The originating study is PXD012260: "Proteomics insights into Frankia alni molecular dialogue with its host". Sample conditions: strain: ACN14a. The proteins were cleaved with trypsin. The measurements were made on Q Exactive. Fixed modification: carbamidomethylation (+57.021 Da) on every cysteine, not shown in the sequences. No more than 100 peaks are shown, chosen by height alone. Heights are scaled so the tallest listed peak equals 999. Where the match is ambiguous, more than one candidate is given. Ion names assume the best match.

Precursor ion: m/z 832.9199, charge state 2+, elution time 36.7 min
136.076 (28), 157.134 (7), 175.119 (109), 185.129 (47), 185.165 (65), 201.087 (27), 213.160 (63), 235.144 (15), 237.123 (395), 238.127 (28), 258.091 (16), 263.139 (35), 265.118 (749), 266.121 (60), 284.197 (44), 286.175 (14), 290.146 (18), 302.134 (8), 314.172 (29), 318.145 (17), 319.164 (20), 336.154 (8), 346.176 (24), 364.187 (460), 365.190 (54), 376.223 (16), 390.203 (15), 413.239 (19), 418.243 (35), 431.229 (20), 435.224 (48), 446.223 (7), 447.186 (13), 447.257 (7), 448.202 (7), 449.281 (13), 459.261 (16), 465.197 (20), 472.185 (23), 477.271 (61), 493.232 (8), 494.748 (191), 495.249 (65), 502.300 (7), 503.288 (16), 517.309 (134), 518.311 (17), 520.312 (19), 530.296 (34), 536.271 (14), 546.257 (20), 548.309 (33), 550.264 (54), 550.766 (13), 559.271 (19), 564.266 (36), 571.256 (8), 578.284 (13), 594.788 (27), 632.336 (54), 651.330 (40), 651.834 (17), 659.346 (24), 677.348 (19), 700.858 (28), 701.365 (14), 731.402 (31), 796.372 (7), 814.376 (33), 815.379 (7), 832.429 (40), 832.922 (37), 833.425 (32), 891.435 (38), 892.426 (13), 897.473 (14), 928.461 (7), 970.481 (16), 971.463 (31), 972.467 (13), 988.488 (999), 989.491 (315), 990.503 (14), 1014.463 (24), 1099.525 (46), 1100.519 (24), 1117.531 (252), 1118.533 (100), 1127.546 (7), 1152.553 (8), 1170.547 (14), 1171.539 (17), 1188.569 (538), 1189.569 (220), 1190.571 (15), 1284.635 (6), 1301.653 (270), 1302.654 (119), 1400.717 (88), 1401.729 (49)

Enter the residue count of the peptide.
14 amino acid residues.

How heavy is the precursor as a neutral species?
That works out to 1663.825 Da: (m/z − 1.00728) × 2.

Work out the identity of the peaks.
y1 (175.119); y2 (290.146); y3 (418.243); y4 (517.309); y5 (632.336); y6 (731.402); y7 (891.435); y7 2+ (446.223); y8 (988.488); y8 2+ (494.748); y9 (1117.531); y9 2+ (559.271); y10 (1188.569); y10 2+ (594.788); y11 (1301.653); y11 2+ (651.330); y12 (1400.717); y12 2+ (700.858); b2 (265.118); b3 (364.187); b4 (477.271); b5 (548.309); b6 (677.348); y8-H2O (970.481); y8-NH3 (971.463); y9-H2O (1099.525); y9-H2O 2+ (550.264); y10-H2O (1170.547); y10-NH3 (1171.539); y11-NH3 (1284.635); b3-H2O (346.176); b4-H2O (459.261); b5-H2O (530.296); b6-H2O (659.346); a2 (237.123); a5 (520.312); parent 2+ (832.922); internal IA-CO (157.134); internal IA (185.129); internal VI-CO (185.165); internal AE (201.087); internal VI (213.160); internal YV-CO (235.144); internal PC (258.091); internal YV (263.139); internal VIA (284.197); internal IAE (314.172); internal YVI (376.223); internal VIAE (413.239); internal YVIA (447.257); internal PCVD (472.185); internal PCVDV (571.256); imm Y (136.076); a2 13C (238.127); b2 13C (266.121); b3 13C (365.190); y8 2+ 13C (495.249); y4 13C (518.311); y9-H2O 2+ 13C (550.766); y11 2+ 13C (651.834); y12 2+ 13C (701.365); parent 2+ 13C (833.425); y8-NH3 13C (972.467); y8 13C (989.491); y8 13C2 (990.503); y9-H2O 13C (1100.519); y9 13C (1118.533); y10 13C (1189.569); y10 13C2 (1190.571); y11 13C (1302.654); y12 13C (1401.729)

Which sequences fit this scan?
  TYVIAEPCVDVKDR | 0.99

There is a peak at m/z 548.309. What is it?
m/z 548.309 is b5: the first 5 residues (TYVIA), charge 1+.